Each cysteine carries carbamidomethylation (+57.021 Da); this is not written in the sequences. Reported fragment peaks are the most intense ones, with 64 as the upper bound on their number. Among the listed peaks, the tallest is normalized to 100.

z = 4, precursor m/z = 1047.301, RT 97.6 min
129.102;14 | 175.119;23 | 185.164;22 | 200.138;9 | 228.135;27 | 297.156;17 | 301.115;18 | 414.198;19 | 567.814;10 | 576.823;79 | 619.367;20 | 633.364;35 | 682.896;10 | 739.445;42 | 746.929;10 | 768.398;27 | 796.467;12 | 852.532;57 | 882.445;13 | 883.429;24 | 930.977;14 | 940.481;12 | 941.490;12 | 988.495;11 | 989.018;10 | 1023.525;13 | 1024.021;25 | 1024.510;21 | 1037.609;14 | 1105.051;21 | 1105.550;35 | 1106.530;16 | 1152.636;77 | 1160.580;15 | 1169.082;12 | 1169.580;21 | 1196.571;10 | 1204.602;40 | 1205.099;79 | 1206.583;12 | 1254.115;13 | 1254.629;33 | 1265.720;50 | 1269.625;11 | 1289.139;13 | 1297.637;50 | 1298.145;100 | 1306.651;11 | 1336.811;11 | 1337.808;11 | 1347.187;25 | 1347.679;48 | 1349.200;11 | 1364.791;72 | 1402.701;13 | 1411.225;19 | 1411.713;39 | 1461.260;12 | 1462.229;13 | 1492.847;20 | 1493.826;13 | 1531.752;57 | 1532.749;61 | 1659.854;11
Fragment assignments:
  175.119 y1
  768.398 y6
  883.429 y7
  1306.651 y10
  1532.749 y12
  930.977 y15^2
  988.495 y16^2
  1024.021 y17^2
  1105.550 y18^2
  1169.580 y19^2
  1205.099 y20^2
  1254.629 y21^2
  1298.145 y22^2
  1347.679 y23^2
  1411.713 y24^2
  941.490 y24^3
  1461.260 y25^2
  739.445 b6
  852.532 b7
  1037.609 b9
  1152.636 b10
  576.823 b10^2
  1265.720 b11
  633.364 b11^2
  1364.791 b12
  682.896 b12^2
  1492.847 b13
  746.929 b13^2
  796.467 b14^2
  1160.580 y19-H2O^2
  1196.571 y20-NH3^2
  1289.139 y22-H2O^2
  1402.701 y24-H2O^2
  567.814 b10-H2O^2
  185.164 a2
  200.138 internal VQ-CO
  228.135 internal VQ
  301.115 internal GQD
  414.198 internal IGQD
Proposed peptide: VIQRLEIGQDLVQVSVAQYADTVKPEFYLN[Deamidated]SYTNKR
Est. probability: 0.85
Mods: deamidation on N30
Calculated mass: 4185.1746 Da
Explained intensity: 72%
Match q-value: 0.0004
Protein match: Collagen alpha-3(VI) chain (Col6a3, E9PWQ3)
Observed mass: 4185.175 Da

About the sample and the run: The sample comes from Mus musculus. Sample details: material: extracellular matrix deposited by neonatal dermal fibroblasts; genotype: Spag17 heterozygous; extract: decellularized matrix, urea solubilized, deglycosylated, Lys-C/trypsin digest. The digesting enzyme was trypsin. Which instrument? LTQ Orbitrap Velos.